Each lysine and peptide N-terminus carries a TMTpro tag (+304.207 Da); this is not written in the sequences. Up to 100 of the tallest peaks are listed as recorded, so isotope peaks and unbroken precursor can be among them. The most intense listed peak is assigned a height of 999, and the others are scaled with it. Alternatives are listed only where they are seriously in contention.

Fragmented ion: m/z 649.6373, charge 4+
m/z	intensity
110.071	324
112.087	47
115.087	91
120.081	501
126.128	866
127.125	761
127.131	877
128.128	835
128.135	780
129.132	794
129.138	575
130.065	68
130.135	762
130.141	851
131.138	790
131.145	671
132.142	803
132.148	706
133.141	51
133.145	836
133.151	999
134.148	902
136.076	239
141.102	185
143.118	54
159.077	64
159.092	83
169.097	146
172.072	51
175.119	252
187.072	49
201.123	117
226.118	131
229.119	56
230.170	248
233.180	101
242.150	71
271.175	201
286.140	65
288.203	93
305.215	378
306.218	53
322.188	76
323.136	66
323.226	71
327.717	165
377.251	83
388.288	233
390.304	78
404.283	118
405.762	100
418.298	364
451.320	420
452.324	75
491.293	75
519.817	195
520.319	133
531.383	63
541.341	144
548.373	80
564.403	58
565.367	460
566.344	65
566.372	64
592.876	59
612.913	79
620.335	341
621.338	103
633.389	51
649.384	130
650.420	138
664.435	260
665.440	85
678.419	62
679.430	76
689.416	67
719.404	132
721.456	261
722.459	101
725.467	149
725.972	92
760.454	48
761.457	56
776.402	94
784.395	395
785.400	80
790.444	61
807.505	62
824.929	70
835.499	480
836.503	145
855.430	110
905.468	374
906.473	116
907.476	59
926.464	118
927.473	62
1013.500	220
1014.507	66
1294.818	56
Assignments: 133.151: reporter ion; 134.148: reporter ion; 127.131: reporter ion; 126.128: reporter ion; 130.141: reporter ion; 133.145: reporter ion; 128.128: reporter ion; 132.142: reporter ion; 129.132: reporter ion; 131.138: reporter ion; 128.135: reporter ion; 130.135: reporter ion; 127.125: reporter ion; 132.148: reporter ion; 131.145: reporter ion; 129.138: reporter ion; 451.320: y1; 305.215: whole tag; 905.468: b5; 620.335: b2; 725.467: y7 2+; 719.404: b3; 906.473: b5 13C; 621.338: b2 13C; 725.972: y7 2+ 13C; 159.092: immonium W; 612.913: y5 2+; 679.430: y3; 452.324: y1 13C; 491.293: b1; 566.344: y2; 790.444: b4; 907.476: b5 13C2; 306.218: whole tag 13C; 133.141: reporter ion
Possible sequences:
  WEVADLQPQLKIDK: high, 99%
Source protein: Cytochrome b-c1 complex subunit 2, mitochondrial (UQCRC2, P22695); Position in protein: 149-162; Neutral mass: 2594.520 Da; Order not fixed by the main ion series: L6-Q7, P8-Q9, L10-K11

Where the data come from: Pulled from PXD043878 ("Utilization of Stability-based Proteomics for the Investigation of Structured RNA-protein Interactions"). The sample comes from Homo sapiens. Sample details: strain: LNCaP; material: nuclear lysate. The protease used was trypsin. Instrument and fragmentation method: Orbitrap Exploris 480, HCD.